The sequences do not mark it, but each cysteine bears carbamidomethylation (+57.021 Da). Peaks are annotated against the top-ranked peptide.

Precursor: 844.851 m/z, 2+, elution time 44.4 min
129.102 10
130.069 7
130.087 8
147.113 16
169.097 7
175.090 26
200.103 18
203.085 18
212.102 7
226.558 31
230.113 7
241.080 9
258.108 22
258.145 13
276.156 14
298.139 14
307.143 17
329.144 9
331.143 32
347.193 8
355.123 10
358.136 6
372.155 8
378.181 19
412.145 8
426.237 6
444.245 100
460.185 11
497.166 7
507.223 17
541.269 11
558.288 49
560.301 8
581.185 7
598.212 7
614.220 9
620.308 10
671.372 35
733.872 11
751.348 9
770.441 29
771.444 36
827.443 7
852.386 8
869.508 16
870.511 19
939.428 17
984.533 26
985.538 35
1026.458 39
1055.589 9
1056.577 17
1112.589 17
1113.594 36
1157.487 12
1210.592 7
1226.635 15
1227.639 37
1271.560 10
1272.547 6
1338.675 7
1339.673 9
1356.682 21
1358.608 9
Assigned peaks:
147.113: y1
307.143: y2
378.181: y3
507.223: y4
620.308: y5
751.348: y6
939.428: y8
1026.458: y9
129.102: y1-H2O
130.087: y1-NH3
Likeliest peptide: GDTGSNMSSTMLEACK (secure)
Modifications: only the fixed ones | Elemental formula: C64H109N19O28S3 | Explained intensity: 15% | Backbone bonds with an ion: 8 of 15 | Protein's organism: Fervidobacterium pennivorans | Specificity: one end was not made by the enzyme | Order not shown by the fragments: G1-M7, S9-T10

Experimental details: The sample under study is from Fervidobacterium pennivorans DSM 9078. Recorded for this sample: strain: DSM 9078; genome: CP003260. Proteolysis: trypsin. MS used: Orbitrap Exploris 480.